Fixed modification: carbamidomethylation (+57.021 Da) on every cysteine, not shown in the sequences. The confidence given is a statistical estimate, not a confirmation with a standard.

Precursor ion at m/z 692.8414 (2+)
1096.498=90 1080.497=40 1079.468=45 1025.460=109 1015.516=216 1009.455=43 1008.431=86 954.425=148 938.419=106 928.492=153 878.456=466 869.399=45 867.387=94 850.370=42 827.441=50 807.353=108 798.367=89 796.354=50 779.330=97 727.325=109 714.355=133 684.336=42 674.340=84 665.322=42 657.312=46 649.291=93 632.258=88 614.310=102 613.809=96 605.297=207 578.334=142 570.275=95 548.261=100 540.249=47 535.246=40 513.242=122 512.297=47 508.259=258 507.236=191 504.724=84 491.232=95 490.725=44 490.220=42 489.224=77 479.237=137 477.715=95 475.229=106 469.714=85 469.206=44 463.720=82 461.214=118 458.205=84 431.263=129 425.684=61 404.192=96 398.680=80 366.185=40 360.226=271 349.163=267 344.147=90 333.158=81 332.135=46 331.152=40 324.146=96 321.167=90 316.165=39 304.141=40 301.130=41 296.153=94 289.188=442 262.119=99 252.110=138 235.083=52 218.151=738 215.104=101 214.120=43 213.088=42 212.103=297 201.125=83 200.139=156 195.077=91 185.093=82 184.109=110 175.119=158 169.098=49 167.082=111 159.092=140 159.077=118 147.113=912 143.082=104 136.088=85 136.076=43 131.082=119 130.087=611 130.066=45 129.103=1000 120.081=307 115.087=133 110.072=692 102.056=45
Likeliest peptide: ASPNHWNFAAAAK
Assignment confidence: 0.99
Precursor error: -0.1 ppm
Bond coverage: 9 of 12
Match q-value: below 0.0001
Precursor neutral mass: 1383.668 Da
Ions assigned:
imm. H 110.07
internal AA-CO 115.09
imm. F 120.08
y1-H2O 129.10
y1-NH3 130.09
a2 131.08
internal AA 143.08
y1 147.11
b2 159.08
imm. W 159.09
internal SP-H2O 167.08
internal PN-CO 184.11
internal SP 185.09
y2-H2O 200.14
y2-NH3 201.13
internal PN 212.10
internal AAA 214.12
y2 218.15
internal NH 252.11
internal NF 262.12
y3 289.19
internal HW-CO 296.15
internal WN 301.13
internal HW 324.15
internal NFA 333.16
internal PNH 349.16
y4 360.23
internal NFAA 404.19
y5 431.26
b8-NH3++ 469.21
b8++ 477.72
a5 479.24
b5-H2O 489.22
b9-NH3++ 504.72
b5 507.24
y9++ 508.26
internal PNHW 535.25
y6 578.33
y11-NH3++ 605.30
y11++ 613.81
y11++ M+1 614.31
internal PNHWN 649.29
prec-NH3++ 684.34
internal PNHWNF 796.35
b7 807.35
y8 878.46
b8 954.43
b9-NH3 1008.43
y9 1015.52
b9 1025.46
b10-NH3 1079.47
b10 1096.50

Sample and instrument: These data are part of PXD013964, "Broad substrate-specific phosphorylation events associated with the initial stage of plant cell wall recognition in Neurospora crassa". The sample was taken from Neurospora crassa. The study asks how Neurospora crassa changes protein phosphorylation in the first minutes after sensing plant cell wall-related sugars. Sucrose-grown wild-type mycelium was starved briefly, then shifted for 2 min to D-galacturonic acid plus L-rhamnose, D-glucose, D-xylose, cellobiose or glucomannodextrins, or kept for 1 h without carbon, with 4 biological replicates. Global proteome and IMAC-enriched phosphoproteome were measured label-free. Experimental condition: strain: FGSC 2489; genotype: wild type; medium: Vogel's salts, pre-grown on 2% sucrose; treatment: D-xylose; dose: 2 mM; time: 2 minute. Cleaved with trypsin. The instrument used was Q Exactive.